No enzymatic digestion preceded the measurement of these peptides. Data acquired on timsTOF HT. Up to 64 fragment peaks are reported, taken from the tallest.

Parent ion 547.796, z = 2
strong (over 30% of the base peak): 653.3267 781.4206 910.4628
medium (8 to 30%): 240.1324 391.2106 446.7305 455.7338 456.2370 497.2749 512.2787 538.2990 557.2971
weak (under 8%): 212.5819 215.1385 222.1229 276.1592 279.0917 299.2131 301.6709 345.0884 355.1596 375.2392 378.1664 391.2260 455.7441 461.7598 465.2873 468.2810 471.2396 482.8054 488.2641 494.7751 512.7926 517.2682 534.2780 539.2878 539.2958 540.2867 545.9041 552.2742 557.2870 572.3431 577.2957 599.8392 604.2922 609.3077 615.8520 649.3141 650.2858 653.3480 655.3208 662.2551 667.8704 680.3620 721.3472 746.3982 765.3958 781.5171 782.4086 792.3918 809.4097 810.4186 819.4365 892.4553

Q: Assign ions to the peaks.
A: 375.24 = y3 +VRT, 538.30 = y4 +Y, 653.33 = y5 +D, 781.42 = y6 +K, 391.21 = y6++, 910.46 = y7 +E, 455.73 = y7++, 512.28 = y8++ +L, 557.30 = b5, 819.44 = b7 +YV, 488.26 = b8++ +R, 892.46 = y7-H2O, 446.73 = y7-H2O++, 539.29 = precursor-NH3++, 378.17 = int. DYV

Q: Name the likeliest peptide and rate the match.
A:
* ALEKDYVRT, probability 99%

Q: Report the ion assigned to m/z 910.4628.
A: Peak m/z 910.4628 -> y7: the last 7 residues (EKDYVRT), charge 1+.

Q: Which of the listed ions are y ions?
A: y3, y4, y5, y6, y7 and y8.